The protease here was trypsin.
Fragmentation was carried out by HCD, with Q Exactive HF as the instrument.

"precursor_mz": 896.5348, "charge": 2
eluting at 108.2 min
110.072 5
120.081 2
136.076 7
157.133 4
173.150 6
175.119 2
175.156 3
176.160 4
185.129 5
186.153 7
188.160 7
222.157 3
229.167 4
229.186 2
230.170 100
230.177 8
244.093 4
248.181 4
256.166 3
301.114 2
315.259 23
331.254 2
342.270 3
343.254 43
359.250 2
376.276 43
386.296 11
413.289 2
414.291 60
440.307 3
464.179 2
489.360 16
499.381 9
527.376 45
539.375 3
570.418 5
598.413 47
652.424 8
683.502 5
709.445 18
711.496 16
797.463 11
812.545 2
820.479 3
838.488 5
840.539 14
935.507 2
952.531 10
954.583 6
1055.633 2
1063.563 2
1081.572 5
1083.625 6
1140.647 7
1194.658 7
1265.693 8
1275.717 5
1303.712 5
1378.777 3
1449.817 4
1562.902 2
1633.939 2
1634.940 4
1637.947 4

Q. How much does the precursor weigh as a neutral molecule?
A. Subtract 1.00728 from the m/z and multiply the result by 2: 1791.055 Da.

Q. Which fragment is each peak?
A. 376.276 y1 +K(tmt) | 489.360 y2 +I | 652.424 y3 +Y | 709.445 y4 +G | 838.488 y5 +E | 952.531 y6 +N | 1081.572 y7 +E | 1194.658 y8 +L | 1265.693 y9 +A | 1378.777 y10 +L | 1449.817 y11 +A | 343.254 b1 +(tmt)-L | 414.291 b2 +A | 527.376 b3 +L | 598.413 b4 +A | 711.496 b5 +L | 840.539 b6 +E | 954.583 b7 +N | 1083.625 b8 +E | 1140.647 b9 +G | 1303.712 b10 +Y | 359.250 y1-NH3 | 820.479 y5-H2O | 935.507 y6-NH3 | 1063.563 y7-H2O | 315.259 a1 | 386.296 a2 | 499.381 a3 | 570.418 a4 | 683.502 a5 | 812.545 a6 | 1055.633 a8 | 1275.717 a10 | 157.133 internal-AL-CO | 185.129 internal-AL | 244.093 internal-EN | 256.166 internal-ALA | 301.114 internal-NEG | 464.179 internal-NEGY | 136.076 imm. Y | 230.170 tag ion

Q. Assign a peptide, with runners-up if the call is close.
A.
* (tmt)-LALALENEGYIK(tmt): confident

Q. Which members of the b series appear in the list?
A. b1, b2, b3, b4, b5, b6, b7, b8, b9 and b10.